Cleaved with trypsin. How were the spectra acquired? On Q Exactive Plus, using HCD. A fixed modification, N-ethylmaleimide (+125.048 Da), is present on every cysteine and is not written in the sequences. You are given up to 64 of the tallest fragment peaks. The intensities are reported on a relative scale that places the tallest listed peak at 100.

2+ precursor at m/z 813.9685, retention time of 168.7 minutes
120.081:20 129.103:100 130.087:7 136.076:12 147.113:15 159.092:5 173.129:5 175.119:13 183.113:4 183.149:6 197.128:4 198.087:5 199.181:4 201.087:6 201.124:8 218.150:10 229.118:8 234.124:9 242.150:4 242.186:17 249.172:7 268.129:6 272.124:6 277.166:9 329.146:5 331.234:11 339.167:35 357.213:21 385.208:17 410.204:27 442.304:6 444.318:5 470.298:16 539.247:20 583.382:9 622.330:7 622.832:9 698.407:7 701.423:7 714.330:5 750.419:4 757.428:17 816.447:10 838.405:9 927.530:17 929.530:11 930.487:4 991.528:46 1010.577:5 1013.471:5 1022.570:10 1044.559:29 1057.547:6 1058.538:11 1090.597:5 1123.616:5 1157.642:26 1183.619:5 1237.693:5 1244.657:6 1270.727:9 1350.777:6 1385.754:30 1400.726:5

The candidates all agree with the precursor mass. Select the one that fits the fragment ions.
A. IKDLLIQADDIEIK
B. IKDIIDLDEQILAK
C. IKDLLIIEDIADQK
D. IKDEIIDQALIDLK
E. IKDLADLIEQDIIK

B, that is, IKDIIDLDEQILAK. Matched b and y fragment ions: 11 for A, 18 for B, 10 for C, 6 for D and 8 for E.

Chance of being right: 99%
Ions assigned: 129.103 y1-H2O | 130.087 y1-NH3 | 147.113 y1 | 201.124 y2-NH3 | 218.150 y2 | 242.186 b2 | 331.234 y3 | 357.213 b3 | 442.304 a4 | 444.318 y4 | 470.298 b4 | 583.382 b5 | 698.407 b6 | 701.423 y6 | 757.428 y13 2+ | 816.447 y7 | 929.530 y8 | 1044.559 y9 | 1157.642 y10 | 1183.619 b10 | 1270.727 y11 | 1385.754 y12